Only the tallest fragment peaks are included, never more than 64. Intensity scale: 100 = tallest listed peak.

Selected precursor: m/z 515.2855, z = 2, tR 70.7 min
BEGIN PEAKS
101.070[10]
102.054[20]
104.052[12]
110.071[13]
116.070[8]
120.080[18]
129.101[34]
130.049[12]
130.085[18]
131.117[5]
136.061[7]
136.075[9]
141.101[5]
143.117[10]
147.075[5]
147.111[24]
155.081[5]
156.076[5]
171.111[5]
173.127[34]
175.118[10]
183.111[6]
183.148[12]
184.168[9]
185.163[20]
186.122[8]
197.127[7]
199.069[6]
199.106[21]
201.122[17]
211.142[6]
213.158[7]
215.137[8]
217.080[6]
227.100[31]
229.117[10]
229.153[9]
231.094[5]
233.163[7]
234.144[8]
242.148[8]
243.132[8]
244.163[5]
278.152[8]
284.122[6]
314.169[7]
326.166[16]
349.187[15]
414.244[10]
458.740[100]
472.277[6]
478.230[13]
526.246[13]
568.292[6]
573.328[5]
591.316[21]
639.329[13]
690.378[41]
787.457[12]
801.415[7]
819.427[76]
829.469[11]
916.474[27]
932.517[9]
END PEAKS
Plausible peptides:
- LPEVIEAMK, very strong
Formula: C46H80N10O14S | Calculated monoisotopic mass: 1028.5576 Da | Precursor mass error: -1.1 ppm | Matched intensity: 65% | Bonds covered: 8 of 8 | From protein: Fe-S-containing hydro-lyase (GXM18_18345, A0ABX6JAV7) | Taxon: Blautia producta | Precursor neutral mass: 1028.556 Da
Annotation: 102.05 = imm(E), 104.05 = imm(M), 129.10 = y1-18, 130.09 = y1-17, 147.11 = y1, 183.15 = a2, 185.16 = int. VI-28, 199.11 = int. PE-28, 201.12 = int. EV-28, 211.14 = b2, 213.16 = int. VI, 215.14 = int. IE-28, 227.10 = int. PE, 229.12 = int. EV, 243.13 = int. IE, 278.15 = y2, 314.17 = int. IEA, 326.17 = int. PEV, 349.19 = y3, 458.74 = y8^2, 478.23 = y4, 568.29 = int. PEVIE, 591.32 = y5, 639.33 = int. PEVIEA, 690.38 = y6, 801.42 = y7-18, 819.43 = y7, 916.47 = y8

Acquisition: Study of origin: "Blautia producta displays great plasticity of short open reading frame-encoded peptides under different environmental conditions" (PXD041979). The sample originates from Blautia producta ATCC 27340 = DSM 2950. Sample details: strain: DSM 2950; genome: CP039126; material: cells; time: exponential phase; medium: YCFA; extract: low-molecular-weight fraction, basic depletion (ACN/TEAB). Proteolysis was carried out with trypsin. Peptide fragmentation: HCD.